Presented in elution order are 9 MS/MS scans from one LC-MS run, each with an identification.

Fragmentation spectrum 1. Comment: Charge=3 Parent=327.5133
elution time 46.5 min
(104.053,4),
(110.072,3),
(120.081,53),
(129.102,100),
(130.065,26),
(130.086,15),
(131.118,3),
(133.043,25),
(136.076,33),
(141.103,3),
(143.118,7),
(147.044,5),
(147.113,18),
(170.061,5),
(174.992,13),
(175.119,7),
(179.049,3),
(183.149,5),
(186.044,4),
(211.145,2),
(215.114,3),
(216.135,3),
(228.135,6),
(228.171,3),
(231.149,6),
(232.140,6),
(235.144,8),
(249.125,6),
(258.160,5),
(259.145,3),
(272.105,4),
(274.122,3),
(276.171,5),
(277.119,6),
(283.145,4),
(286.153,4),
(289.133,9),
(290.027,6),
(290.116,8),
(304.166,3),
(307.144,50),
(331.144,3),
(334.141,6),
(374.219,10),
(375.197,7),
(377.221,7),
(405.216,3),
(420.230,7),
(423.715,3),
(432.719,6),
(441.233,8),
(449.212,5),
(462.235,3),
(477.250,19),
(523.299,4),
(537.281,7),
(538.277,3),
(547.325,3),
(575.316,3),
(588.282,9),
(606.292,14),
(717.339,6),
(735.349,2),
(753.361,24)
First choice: VKFEGLC(cam)K (99%)
Labelled peaks: 129.102 (y1-H2O); 120.081 (imm F); 307.144 (y2); 133.043 (imm C(cam)); 753.361 (y6); 477.250 (y4); 147.113 (y1); 130.086 (y1-NH3); 606.292 (y5); 588.282 (y5-H2O); 289.133 (y2-H2O); 441.233 (y7++); 290.116 (y2-NH3); 420.230 (y3); 334.141 (internal FEG); 432.719 (y7-NH3++); 331.144 (internal GLC(cam)); 228.171 (b2); 462.235 (internal KFEG); 405.216 (internal KFE); 211.145 (b2-NH3); 735.349 (y6-H2O)

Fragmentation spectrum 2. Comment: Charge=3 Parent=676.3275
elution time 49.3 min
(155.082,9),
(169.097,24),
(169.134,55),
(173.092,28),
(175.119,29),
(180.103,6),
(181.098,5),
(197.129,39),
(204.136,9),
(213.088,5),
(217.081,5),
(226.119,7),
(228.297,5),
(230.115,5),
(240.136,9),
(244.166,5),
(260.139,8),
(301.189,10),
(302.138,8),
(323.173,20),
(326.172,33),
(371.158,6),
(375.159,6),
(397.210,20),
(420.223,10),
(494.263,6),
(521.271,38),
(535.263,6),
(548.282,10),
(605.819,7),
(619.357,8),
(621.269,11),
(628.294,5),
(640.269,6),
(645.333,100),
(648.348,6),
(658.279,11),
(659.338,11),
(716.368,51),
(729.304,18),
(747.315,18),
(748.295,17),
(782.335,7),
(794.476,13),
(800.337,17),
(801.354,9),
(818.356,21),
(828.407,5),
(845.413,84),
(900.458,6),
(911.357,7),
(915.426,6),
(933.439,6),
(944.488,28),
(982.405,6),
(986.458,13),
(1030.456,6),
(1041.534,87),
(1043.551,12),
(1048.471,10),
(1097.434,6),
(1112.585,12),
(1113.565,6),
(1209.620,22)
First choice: TAESESAAAPAPVEAPQSSAR (99%)
Labelled peaks: 645.333 (y6); 1041.534 (y10); 845.413 (y8); 169.134 (internal PV-CO); 716.368 (y7); 197.129 (internal PV); 521.271 (y10++); 326.172 (internal PVE); 175.119 (y1); 944.488 (y9); 173.092 (b2); 169.097 (internal AP); 1209.620 (y12); 818.356 (b9); 323.173 (y6++); 397.210 (internal APVE); 729.304 (b8-H2O); 747.315 (b8); 800.337 (b9-H2O); 986.458 (b11); 1112.585 (y11); 658.279 (b7-H2O); 420.223 (y4); 548.282 (y5); 155.082 (b2-H2O); 240.136 (internal AAP); 302.138 (b3); 226.119 (internal PQ); 494.263 (internal PAPVE); 371.158 (b4-H2O); 217.081 (internal ES); 230.115 (internal SAA); 628.294 (y6-NH3)

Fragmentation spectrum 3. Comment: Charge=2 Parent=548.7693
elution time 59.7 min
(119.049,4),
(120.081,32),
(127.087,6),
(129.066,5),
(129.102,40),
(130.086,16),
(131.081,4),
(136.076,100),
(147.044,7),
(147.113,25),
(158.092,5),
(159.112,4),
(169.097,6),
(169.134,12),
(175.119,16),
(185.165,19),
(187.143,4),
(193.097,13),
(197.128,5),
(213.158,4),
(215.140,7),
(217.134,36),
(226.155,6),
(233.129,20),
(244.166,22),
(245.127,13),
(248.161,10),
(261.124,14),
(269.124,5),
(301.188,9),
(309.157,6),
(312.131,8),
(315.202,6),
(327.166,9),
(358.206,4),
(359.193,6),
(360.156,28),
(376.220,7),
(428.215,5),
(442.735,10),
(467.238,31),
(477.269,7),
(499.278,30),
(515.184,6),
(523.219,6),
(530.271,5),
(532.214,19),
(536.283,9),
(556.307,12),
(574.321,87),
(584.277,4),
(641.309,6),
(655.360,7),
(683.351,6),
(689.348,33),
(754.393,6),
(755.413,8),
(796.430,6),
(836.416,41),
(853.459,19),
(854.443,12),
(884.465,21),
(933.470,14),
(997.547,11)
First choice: YPFDPTQTK (99%)
Labelled peaks: 136.076 (imm Y); 574.321 (y5); 836.416 (y7); 129.102 (y1-H2O); 217.134 (internal PF-CO); 689.348 (y6); 120.081 (imm F); 467.238 (y8++); 360.156 (internal PFD); 147.113 (y1); 233.129 (a2); 130.086 (y1-NH3); 261.124 (b2); 933.470 (y8); 245.127 (internal PF); 556.307 (y5-H2O); 248.161 (y2); 327.166 (internal PTQ); 477.269 (y4); 376.220 (y3); 309.157 (internal PTQ-H2O); 359.193 (y3-NH3); 523.219 (b4); 428.215 (internal PTQT); 358.206 (y3-H2O)

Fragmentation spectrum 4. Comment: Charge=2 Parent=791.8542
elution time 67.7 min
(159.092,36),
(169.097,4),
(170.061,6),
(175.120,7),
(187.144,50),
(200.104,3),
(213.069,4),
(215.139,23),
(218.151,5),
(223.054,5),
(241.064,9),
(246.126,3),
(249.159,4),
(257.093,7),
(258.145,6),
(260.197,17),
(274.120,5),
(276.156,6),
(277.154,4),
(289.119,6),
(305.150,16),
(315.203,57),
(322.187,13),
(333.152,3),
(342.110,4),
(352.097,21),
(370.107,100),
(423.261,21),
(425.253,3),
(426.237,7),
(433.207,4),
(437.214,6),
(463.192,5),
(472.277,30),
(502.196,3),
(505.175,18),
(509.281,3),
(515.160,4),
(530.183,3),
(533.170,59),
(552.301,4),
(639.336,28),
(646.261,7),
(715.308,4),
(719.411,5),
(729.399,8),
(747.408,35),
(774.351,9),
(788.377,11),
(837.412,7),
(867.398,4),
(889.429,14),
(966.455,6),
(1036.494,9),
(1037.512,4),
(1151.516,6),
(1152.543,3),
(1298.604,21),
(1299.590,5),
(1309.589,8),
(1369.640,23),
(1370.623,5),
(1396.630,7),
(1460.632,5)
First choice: WSGTDFTSNDPVEK (99%)
Labelled peaks: 159.092 (imm W); 472.277 (y4); 889.429 (y8); 788.377 (y7); 1036.494 (y9); 1309.589 (y12); 1396.630 (y13); 258.145 (y2-H2O); 1151.516 (y10); 276.156 (y2); 274.120 (b2); 246.126 (a2)

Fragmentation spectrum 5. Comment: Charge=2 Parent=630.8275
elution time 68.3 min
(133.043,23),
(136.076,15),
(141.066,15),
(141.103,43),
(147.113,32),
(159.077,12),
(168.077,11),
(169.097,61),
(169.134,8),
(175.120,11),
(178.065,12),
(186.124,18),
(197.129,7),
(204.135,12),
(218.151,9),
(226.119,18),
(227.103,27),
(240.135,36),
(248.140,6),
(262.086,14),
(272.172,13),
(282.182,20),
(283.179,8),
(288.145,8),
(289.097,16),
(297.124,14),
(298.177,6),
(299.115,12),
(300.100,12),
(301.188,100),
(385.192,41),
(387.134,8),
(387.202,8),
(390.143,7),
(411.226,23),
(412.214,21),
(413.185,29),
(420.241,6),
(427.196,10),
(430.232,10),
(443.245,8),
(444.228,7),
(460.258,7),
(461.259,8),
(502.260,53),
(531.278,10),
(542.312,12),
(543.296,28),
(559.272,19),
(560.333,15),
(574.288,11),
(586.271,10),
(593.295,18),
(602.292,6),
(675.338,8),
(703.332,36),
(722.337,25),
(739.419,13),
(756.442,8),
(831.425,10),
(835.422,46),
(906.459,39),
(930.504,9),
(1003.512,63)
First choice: GTVPALEYEPGK (99%)
Labelled peaks: 301.188 (y3); 1003.512 (y9); 169.097 (internal PA); 502.260 (y9++); 835.422 (y7); 141.103 (internal PA-CO); 906.459 (y8); 703.332 (internal PALEYE); 240.135 (b3-H2O); 147.113 (y1); 227.103 (internal EP); 722.337 (y6); 411.226 (internal PALE); 282.182 (internal PAL); 186.124 (y2-H2O); 593.295 (y5); 136.076 (imm Y); 141.066 (b2-H2O); 159.077 (b2); 204.135 (y2); 574.288 (internal PALEY); 430.232 (y4); 831.425 (b8); 169.134 (internal VP-CO); 283.179 (y3-H2O); 197.129 (internal VP); 298.177 (internal TVP)

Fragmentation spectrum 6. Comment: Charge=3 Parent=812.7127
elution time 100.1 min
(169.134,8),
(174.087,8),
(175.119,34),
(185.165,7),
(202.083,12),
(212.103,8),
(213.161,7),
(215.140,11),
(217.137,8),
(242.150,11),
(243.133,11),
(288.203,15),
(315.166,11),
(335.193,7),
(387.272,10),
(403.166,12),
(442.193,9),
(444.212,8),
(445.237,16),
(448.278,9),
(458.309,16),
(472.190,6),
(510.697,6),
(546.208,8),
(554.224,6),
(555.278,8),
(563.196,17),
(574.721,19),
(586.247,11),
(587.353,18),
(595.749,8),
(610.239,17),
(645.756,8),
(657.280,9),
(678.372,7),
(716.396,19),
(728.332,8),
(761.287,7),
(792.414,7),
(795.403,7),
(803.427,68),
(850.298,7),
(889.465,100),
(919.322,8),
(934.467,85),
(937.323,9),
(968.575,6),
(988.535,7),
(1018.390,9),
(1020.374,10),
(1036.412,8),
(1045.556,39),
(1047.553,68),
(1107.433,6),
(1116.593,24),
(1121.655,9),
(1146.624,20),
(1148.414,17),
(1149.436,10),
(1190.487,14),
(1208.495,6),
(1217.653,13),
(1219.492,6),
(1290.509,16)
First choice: LEC(cam)C(cam)PTSDGAGAAVLMSEEAVIR (99%)
Labelled peaks: 934.467 (y8); 1047.553 (y9); 803.427 (y7); 175.119 (y1); 1146.624 (y10); 716.396 (y6); 587.353 (y5); 563.196 (b4); 458.309 (y4); 1290.509 (b13); 288.203 (y2); 1217.653 (y11); 403.166 (b3); 243.133 (b2); 215.140 (a2); 242.150 (internal AAV); 387.272 (y3); 1020.374 (b9); 185.165 (internal VL-CO); 213.161 (internal VL)

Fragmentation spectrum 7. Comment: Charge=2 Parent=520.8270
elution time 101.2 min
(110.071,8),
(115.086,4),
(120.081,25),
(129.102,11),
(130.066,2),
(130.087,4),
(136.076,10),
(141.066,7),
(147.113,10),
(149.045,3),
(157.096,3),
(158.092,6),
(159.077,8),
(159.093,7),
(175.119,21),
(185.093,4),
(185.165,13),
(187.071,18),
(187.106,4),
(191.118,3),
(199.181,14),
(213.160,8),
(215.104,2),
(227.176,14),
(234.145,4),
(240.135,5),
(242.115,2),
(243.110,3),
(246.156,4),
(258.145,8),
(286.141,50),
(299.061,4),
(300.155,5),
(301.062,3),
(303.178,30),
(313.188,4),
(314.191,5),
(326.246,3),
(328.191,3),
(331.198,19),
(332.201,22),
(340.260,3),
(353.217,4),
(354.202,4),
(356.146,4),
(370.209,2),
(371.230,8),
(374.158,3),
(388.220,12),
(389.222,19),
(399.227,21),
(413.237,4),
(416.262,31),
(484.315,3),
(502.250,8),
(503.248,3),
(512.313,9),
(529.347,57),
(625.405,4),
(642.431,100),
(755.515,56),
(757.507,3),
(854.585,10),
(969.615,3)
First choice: ADVILLLGAR (99%)
Labelled peaks: 642.431 (y6); 529.347 (y5); 755.515 (y7); 286.141 (b3); 416.262 (y4); 303.178 (y3); 175.119 (y1); 399.227 (b4); 187.071 (b2); 199.181 (internal IL-CO); 227.176 (internal IL); 185.165 (internal VI-CO); 854.585 (y8); 512.313 (b5); 213.160 (internal VI); 258.145 (a3); 371.230 (a4); 159.077 (a2); 158.092 (y1-NH3); 246.156 (y2); 625.405 (y6-NH3); 484.315 (a5); 340.260 (internal ILL); 326.246 (internal VIL); 969.615 (y9); 215.104 (internal DV)

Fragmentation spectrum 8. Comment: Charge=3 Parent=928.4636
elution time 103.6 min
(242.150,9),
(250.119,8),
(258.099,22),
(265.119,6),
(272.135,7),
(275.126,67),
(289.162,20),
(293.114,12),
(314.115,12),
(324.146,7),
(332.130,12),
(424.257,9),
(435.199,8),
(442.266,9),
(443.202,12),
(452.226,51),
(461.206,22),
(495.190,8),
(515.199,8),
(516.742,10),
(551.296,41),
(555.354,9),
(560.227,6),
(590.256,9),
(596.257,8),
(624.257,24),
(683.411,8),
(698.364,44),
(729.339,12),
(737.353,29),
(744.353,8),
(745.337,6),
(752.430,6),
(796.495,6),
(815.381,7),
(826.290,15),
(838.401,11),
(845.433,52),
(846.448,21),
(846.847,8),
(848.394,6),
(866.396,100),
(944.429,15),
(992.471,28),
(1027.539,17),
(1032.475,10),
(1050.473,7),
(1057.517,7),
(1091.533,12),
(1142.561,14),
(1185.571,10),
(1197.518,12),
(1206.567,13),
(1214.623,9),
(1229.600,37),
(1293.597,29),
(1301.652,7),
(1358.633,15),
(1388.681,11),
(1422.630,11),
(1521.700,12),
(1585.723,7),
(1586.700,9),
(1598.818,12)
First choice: LHYC(cam)AVAELQPLSSGGANYTSLLYR (90%)
Labelled peaks: 698.364 (b12++); 944.429 (b8); 1598.818 (y15); 1388.681 (y13); 1185.571 (b10); 1214.623 (y11); 744.353 (b6); 1301.652 (y12); 815.381 (b7); 1057.517 (b9); 752.430 (y6)
Likely also present: HHWYLEPSM(ox)YESDVM(ox)FFVYNR, charge 3, m/z 928.07; its peaks: 275.126 (b2); 289.162 (y2); 452.226 (y3); 461.206 (b3); 551.296 (y4); 737.353 (b5); 845.433 (y6); 866.396 (b6); 992.471 (y7); 1050.473 (b8); 1091.533 (y8); 1197.518 (b9); 1206.567 (y9); 1293.597 (y10); 1422.630 (y11)

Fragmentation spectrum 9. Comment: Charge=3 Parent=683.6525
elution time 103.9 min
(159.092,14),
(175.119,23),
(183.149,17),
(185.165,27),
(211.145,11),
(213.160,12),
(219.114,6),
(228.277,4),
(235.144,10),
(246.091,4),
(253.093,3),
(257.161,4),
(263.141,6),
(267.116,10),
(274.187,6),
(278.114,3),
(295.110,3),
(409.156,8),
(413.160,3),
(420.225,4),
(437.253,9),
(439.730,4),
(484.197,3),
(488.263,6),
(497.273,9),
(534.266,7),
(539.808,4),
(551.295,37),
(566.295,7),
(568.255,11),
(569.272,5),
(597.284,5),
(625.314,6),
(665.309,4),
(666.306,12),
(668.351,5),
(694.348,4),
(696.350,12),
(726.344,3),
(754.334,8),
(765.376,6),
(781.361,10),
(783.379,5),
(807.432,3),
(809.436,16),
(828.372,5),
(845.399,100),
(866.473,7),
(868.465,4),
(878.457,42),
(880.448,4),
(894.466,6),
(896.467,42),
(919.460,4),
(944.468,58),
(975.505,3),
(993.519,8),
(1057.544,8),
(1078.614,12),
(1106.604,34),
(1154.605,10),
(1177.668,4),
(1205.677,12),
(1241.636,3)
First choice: HDMLAWVNDC(cam)LQSNFAK (90%)
Labelled peaks: 159.092 (imm W); 568.255 (b5); 754.334 (b6); 566.295 (y5); 694.348 (y6); 807.432 (y7); 253.093 (b2); 726.344 (a6)

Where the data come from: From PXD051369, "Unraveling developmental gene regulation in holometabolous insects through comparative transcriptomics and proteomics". Material from Bombyx mori was analysed. The sample: material: whole animal; time: egg, freshly laid (white); stage: egg. The digestion used trypsin. Which instrument and fragmentation? Orbitrap Exploris 480 and HCD.